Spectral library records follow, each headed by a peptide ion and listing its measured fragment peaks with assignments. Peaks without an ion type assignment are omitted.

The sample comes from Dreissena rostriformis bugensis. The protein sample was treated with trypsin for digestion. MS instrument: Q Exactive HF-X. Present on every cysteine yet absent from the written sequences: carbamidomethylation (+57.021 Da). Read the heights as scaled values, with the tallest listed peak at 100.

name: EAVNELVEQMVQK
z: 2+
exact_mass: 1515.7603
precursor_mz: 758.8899
data:
  - [129.102, 69.2, "y1-H2O"]
  - [130.086, 35.5, "y1-NH3"]
  - [147.113, 56.9, "y1"]
  - [173.092, 50.1, "a2"]
  - [183.077, 30.2, "b2-H2O"]
  - [201.087, 100.0, "b2"]
  - [257.161, 27.6, "y2-H2O"]
  - [258.145, 40.1, "y2-NH3"]
  - [275.171, 30.3, "y2"]
  - [343.159, 44.8, "internal-VNE"]
  - [357.177, 58.4, "internal-NEL"]
  - [374.240, 42.0, "y3"]
  - [505.275, 37.7, "y4"]
  - [525.228, 42.1, "b5-H2O"]
  - [633.337, 33.3, "y5"]
  - [762.383, 85.9, "y6"]
  - [861.444, 96.2, "y7"]
  - [974.533, 60.7, "y8"]
  - [1217.613, 30.9, "y10"]
Est. probability: 99%